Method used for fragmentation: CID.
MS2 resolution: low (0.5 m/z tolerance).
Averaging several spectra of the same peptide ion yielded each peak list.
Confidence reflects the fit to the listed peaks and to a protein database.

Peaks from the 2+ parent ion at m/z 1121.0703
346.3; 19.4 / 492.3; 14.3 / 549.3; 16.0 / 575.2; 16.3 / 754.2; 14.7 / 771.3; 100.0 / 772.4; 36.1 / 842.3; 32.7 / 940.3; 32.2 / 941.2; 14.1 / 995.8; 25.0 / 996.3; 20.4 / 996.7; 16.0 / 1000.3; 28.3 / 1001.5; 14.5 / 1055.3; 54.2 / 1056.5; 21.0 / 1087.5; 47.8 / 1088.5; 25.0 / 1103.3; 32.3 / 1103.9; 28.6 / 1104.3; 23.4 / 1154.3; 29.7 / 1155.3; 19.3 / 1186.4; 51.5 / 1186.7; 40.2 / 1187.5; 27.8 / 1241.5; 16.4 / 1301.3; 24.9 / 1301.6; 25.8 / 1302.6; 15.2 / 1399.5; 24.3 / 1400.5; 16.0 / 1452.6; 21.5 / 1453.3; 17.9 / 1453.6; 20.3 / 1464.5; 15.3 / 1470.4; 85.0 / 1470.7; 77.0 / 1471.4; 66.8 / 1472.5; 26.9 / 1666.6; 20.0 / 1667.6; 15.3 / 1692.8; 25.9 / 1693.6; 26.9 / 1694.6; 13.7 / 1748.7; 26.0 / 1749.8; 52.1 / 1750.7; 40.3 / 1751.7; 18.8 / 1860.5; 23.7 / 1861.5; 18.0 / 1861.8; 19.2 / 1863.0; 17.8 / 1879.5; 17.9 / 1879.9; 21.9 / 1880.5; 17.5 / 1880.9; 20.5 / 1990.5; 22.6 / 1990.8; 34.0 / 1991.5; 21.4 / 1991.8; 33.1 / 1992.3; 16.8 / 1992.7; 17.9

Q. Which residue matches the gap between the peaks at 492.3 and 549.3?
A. Delta = 57.0; match: glycine (G) (residue mass 57.0).

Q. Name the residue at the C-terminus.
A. Lysine [K].

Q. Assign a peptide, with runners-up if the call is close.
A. HIIQGPMYDVSGTAPVNVTNK
Confidence: almost certain

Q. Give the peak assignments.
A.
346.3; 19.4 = none / 492.3; 14.3 = b4 / 549.3; 16.0 = b5 / 575.2; 16.3 = y5 / 754.2; 14.7 = y7-NH3 / 771.3; 100.0 = y7 / 772.4; 36.1 = y7 isotope / 842.3; 32.7 = y8 / 940.3; 32.2 = b8 / 941.2; 14.1 = b8 isotope / 995.8; 25.0 = y19++ / 996.3; 20.4 = none / 996.7; 16.0 = none / 1000.3; 28.3 = y10 / 1001.5; 14.5 = none / 1055.3; 54.2 = b9 / 1056.5; 21.0 = b9 isotope / 1087.5; 47.8 = y11 / 1088.5; 25.0 = y11 isotope / 1103.3; 32.3 = none / 1103.9; 28.6 = none / 1104.3; 23.4 = none / 1154.3; 29.7 = b10 / 1155.3; 19.3 = b10 isotope / 1186.4; 51.5 = y12 / 1186.7; 40.2 = none / 1187.5; 27.8 = none / 1241.5; 16.4 = b11 / 1301.3; 24.9 = none / 1301.6; 25.8 = y13 / 1302.6; 15.2 = y13 isotope / 1399.5; 24.3 = b13 / 1400.5; 16.0 = b13 isotope / 1452.6; 21.5 = b14-H2O / 1453.3; 17.9 = none / 1453.6; 20.3 = none / 1464.5; 15.3 = y14 / 1470.4; 85.0 = b14 / 1470.7; 77.0 = none / 1471.4; 66.8 = none / 1472.5; 26.9 = none / 1666.6; 20.0 = b16 / 1667.6; 15.3 = b16 isotope / 1692.8; 25.9 = y16 / 1693.6; 26.9 = none / 1694.6; 13.7 = none / 1748.7; 26.0 = none / 1749.8; 52.1 = y17 / 1750.7; 40.3 = y17 isotope / 1751.7; 18.8 = none / 1860.5; 23.7 = none / 1861.5; 18.0 = none / 1861.8; 19.2 = b18-H2O / 1863.0; 17.8 = b18-H2O isotope / 1879.5; 17.9 = none / 1879.9; 21.9 = b18 / 1880.5; 17.5 = none / 1880.9; 20.5 = none / 1990.5; 22.6 = none / 1990.8; 34.0 = y19 / 1991.5; 21.4 = none / 1991.8; 33.1 = none / 1992.3; 16.8 = none / 1992.7; 17.9 = none

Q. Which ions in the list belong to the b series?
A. b4, b5, b8, b9, b10, b11, b13, b14, b16 and b18.

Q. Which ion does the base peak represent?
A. Ion y7 is the peak at m/z 771.3: the last 7 residues (PVNVTNK), charge 1+.